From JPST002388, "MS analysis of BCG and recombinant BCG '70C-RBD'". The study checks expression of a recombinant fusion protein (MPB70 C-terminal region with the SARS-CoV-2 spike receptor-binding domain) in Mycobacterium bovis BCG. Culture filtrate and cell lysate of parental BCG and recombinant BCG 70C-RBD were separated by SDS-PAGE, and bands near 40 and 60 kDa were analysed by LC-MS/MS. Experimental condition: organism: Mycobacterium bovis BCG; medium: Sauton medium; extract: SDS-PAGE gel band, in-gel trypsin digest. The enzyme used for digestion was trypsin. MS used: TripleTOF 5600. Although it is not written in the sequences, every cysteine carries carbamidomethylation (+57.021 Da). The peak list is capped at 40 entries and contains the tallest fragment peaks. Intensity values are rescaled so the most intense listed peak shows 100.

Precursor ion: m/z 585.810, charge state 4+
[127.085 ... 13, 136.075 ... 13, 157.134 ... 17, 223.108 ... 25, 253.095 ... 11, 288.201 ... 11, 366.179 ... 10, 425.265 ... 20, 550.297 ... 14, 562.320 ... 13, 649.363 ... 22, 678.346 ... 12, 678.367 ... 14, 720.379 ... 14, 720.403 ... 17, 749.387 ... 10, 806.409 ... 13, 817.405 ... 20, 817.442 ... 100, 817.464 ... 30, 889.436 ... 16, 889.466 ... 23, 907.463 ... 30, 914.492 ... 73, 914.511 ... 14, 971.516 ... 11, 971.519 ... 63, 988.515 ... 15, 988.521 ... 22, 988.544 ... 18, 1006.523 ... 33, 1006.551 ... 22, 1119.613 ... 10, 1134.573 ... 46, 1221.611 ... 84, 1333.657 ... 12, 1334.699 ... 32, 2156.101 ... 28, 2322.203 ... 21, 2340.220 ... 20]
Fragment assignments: 288.201 -> y2 +LR, 425.265 -> y3 +H, 562.320 -> y4 +H, 649.363 -> y5 +S, 720.379 -> y6 +A, 817.442 -> y7 +P, 914.492 -> y8 +P, 971.516 -> y9 +G, 1134.573 -> y10 +Y, 1221.611 -> y11 +S, 1334.699 -> y12 +I, 2156.101 -> y20, 550.297 -> b5, 678.367 -> b6 +Q, 749.387 -> b7 +A, 806.409 -> b8 +G, 907.463 -> b9 +T, 1006.523 -> b10 +V, 1119.613 -> b11 +I, 889.466 -> b9-H2O, 988.521 -> b10-H2O, 157.134 -> a2, 2340.220 -> precursor, 253.095 -> int(DH), 366.179 -> int(LDH), 136.075 -> immonium Y
Candidate peptides: {"AILDHQAGTVISYGPPASHHLR": "99%"}
Matched intensity: 70%
Cleavages seen: 17 of 21